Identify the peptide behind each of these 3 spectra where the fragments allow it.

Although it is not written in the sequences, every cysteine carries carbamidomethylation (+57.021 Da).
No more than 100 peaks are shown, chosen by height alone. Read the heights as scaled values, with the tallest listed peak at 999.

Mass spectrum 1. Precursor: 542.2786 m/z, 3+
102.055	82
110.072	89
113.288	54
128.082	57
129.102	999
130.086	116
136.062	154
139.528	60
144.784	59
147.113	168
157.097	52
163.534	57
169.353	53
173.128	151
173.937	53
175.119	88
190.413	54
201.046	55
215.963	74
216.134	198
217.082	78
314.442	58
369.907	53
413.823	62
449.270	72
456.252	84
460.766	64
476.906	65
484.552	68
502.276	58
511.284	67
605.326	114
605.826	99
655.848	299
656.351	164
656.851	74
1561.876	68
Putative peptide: no confident match

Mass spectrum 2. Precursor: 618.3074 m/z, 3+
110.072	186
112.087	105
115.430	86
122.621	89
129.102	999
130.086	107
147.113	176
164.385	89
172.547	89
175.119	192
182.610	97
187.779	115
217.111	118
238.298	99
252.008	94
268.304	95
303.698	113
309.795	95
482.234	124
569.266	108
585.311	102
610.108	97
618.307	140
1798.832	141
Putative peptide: unassigned

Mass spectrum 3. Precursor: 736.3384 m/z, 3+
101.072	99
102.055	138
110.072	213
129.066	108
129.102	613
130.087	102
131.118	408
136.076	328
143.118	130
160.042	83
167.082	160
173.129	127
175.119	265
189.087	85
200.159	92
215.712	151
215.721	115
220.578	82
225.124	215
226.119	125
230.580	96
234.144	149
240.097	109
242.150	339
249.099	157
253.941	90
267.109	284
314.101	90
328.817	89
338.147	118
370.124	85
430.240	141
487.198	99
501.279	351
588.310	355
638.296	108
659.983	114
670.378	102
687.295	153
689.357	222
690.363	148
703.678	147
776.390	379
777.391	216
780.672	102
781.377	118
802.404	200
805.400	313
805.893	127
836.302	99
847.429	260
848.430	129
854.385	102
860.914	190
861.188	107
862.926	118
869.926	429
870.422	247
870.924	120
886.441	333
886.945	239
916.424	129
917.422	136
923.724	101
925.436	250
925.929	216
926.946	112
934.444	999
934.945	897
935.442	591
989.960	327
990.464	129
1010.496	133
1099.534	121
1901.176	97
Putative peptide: LQEESLRQDYASTSAS(+79.97)VSR 60%; alternatively LQEESLRQDYASTSASVS(+79.97)R 40%
Localization is not certain.
From protein: SLAIN motif-containing protein 1 (SLAIN1, Q8ND83)
Protein's organism: Homo sapiens
Annotation for the leading candidate: y17-H3PO4++ at 934.44, y17-H3PO4++ isotope at 934.95, y17-H3PO4++ 2nd isotope at 935.44, y16-H3PO4++ at 869.93, y8-H3PO4 at 776.39, y6-H3PO4 at 588.31, y5-H3PO4 at 501.28, b2 at 242.15, Imm-Y at 136.08, y15-H3PO4++ at 805.40, y1 at 175.12, y9-H3PO4 at 847.43, y16-H3PO4++ isotope at 870.42, y7-H3PO4 at 689.36, y8-H3PO4 isotope at 777.39, b2-NH3 at 225.12, y7-H3PO4 isotope at 690.36, precursor-H3PO4+++ at 703.68, y4-H3PO4 at 430.24, Imm-E at 102.06, y10-H3PO4 at 1010.50, y9-H3PO4 isotope at 848.43, y15-H3PO4++ isotope at 805.89, b9 at 1099.53, y16-H3PO4++ 2nd isotope at 870.92, y15++ at 854.39, Imm-Q at 101.07, internal-ST at 189.09

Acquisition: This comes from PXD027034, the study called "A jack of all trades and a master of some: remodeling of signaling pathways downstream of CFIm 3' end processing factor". The sample was obtained from Homo sapiens. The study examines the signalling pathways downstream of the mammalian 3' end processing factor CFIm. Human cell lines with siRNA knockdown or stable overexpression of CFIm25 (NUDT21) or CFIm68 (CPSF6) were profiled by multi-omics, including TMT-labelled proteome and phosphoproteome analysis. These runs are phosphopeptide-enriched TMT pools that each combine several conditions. The data come from Q Exactive HF.